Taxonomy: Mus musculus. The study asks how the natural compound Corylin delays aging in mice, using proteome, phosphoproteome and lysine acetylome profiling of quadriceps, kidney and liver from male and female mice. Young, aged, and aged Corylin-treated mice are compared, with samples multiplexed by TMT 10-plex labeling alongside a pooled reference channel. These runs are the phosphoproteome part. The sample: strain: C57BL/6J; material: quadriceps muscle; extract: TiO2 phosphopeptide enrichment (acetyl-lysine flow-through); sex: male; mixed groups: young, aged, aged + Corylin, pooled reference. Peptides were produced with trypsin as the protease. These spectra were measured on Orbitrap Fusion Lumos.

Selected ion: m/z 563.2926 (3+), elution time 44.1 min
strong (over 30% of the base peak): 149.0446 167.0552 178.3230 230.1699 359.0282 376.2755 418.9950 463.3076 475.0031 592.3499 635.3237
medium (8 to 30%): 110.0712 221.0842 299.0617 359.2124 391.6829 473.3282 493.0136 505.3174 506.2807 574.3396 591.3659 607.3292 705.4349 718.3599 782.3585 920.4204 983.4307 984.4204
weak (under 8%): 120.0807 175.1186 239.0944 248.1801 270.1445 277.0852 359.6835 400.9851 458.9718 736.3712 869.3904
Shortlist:
* (tmt)-EFEM(ox)SNLQ(deam)SK(tmt), probability 70%
* (tmt)-EFEM(ox)SN(deam)LQSK(tmt), probability 20%
* (tmt)-EFEM(ox)SNLQSK(tmt) picked at isotope +1, probability 5%
Measured neutral mass: 1686.856 Da
Peak assignments under the best match:
mz,ion
120.0807,imm(F)
230.1699,whole tag
359.2124,b1
376.2755,y1
463.3076,y2
506.2807,b2
574.3396,y3-H2O
592.3499,y3
607.3292,a3
635.3237,b3
705.4349,y4
718.3599,b4-CH4SO
782.3585,b4
869.3904,b5
983.4307,b6